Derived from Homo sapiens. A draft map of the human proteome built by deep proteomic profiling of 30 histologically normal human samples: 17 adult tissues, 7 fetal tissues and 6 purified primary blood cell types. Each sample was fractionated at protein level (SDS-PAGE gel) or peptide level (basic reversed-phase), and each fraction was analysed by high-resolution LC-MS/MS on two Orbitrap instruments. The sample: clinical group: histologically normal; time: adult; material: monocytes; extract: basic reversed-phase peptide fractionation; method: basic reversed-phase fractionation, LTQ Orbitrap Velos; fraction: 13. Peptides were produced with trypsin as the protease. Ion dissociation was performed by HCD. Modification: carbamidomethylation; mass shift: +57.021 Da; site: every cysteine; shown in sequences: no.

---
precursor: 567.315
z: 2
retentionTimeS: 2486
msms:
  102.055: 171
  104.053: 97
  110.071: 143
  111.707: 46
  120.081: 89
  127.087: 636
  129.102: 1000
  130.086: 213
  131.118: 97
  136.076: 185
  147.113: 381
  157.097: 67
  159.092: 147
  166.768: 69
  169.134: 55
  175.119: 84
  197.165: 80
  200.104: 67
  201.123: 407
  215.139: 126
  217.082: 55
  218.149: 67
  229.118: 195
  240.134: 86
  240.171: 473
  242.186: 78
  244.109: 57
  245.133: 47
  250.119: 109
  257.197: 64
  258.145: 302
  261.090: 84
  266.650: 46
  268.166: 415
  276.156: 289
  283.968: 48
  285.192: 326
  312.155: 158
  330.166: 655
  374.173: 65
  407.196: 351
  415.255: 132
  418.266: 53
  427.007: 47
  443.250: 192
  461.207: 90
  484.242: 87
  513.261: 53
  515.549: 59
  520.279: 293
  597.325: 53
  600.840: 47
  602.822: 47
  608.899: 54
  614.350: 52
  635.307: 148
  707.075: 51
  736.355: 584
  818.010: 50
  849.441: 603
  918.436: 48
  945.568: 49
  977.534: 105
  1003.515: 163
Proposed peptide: [+43.0058]-IKITDLMEK
Confidence in the match: confident
Modifications: carbamylation on the N-terminus
Molecular formula: C49H88N12O16S
Monoisotopic mass: 1132.6162 Da
Backbone bonds with an ion: 8 of 8
Source protein: Myeloid cell nuclear differentiation antigen (MNDA, P41218)
Residues: 46-54
Taxon: Homo sapiens
Measured neutral mass: 1132.615 Da
Stretches of unproven order: none
Identified fragments: [(102.055, "imm. E"), (104.053, "imm. M"), (129.102, "a1"), (130.086, "y1-NH3"), (147.113, "y1"), (157.097, "b1"), (201.123, "DL-CO internal"), (215.139, "IT internal"), (217.082, "TD internal"), (229.118, "DL internal"), (242.186, "KI internal"), (245.133, "LM internal"), (257.197, "a2"), (258.145, "y2-H2O"), (261.090, "ME internal"), (268.166, "b2-NH3"), (276.156, "y2"), (285.192, "b2"), (312.155, "ITD-H2O internal"), (330.166, "ITD internal"), (374.173, "LME internal"), (407.196, "y3"), (443.250, "ITDL internal"), (461.207, "TDLM internal"), (520.279, "y4"), (597.325, "b5-NH3"), (614.350, "b5"), (635.307, "y5"), (736.355, "y6"), (849.441, "y7"), (977.534, "y8")]